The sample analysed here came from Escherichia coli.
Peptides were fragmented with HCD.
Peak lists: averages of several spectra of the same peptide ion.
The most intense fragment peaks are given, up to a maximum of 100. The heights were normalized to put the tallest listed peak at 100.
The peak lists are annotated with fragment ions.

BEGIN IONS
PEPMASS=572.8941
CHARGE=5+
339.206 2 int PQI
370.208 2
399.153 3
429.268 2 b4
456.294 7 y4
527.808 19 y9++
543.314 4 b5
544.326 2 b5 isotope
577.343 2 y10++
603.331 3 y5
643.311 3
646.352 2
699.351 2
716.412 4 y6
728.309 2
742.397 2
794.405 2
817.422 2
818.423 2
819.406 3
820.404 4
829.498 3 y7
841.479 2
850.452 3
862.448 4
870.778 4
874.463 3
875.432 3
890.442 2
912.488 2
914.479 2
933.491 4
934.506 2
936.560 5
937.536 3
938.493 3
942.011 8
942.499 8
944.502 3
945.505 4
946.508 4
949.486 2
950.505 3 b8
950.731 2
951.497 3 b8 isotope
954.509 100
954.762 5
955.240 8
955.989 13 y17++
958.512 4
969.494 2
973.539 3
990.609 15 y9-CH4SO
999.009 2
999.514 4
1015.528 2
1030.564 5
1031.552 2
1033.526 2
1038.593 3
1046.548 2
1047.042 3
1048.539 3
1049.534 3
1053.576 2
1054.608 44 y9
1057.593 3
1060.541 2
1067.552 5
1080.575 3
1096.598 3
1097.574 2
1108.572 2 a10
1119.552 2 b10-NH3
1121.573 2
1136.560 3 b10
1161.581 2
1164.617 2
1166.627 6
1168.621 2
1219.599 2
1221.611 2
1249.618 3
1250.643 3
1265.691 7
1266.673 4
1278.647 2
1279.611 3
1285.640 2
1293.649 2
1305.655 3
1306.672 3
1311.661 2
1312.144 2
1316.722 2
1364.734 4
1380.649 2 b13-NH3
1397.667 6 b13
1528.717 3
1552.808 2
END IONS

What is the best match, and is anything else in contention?
  TTLLNPYFGEFGGM(+15.99)YVPQILM(+15.99)PALR | 0.99

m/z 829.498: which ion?
At m/z 829.498 the ion is y7, which denotes the last 7 residues (ILMPALR), charge 1+.

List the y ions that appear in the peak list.
y4, y5, y6, y7, y9, y10 and y17.

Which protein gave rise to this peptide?
Tryptophan synthase beta chain (trpB, P0A879), residues 2 to 26.